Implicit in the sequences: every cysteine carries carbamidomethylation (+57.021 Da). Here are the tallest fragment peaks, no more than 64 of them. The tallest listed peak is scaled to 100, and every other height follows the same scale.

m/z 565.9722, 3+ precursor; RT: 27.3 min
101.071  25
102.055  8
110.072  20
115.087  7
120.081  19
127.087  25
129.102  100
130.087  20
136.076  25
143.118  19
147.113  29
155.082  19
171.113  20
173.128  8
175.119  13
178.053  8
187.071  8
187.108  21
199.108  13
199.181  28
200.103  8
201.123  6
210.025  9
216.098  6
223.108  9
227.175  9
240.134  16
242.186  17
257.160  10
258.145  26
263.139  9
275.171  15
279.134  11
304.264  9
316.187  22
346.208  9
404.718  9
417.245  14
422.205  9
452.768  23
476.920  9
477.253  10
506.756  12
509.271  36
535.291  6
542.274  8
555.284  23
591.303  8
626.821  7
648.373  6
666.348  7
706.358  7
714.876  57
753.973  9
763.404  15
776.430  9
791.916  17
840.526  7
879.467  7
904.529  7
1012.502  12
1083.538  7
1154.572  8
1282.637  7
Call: LGPPTQRLDSVDAAQK
Assignment confidence: 0.99
PTMs: none | Share of listed intensity explained: 45% | Bond coverage: 8 of 15 | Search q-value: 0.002 | Precursor neutral mass: 1694.895 Da | Residues the ladder does not order: T5-D12
Marked peaks:
y1+: 147.113
y2+: 275.171
y3+: 346.208
y4+: 417.245
y12++: 666.348
y13++: 714.876
y13+++: 476.920
y14++: 763.404
y14+++: 509.271
y15++: 791.916
b2+: 171.113
y1-H2O+: 129.102
y1-NH3+: 130.087
y2-H2O+: 257.160
y2-NH3+: 258.145
y13-NH3++: 706.358
a2+: 143.118
Q immonium: 101.071
y13+++ isotope: 477.253

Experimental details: Material from Macrostomum lignano was analysed. Recorded for this sample: strain: DV1. Peptides were produced with trypsin as the protease. Instrument used: Q Exactive. Fragmentation used: HCD.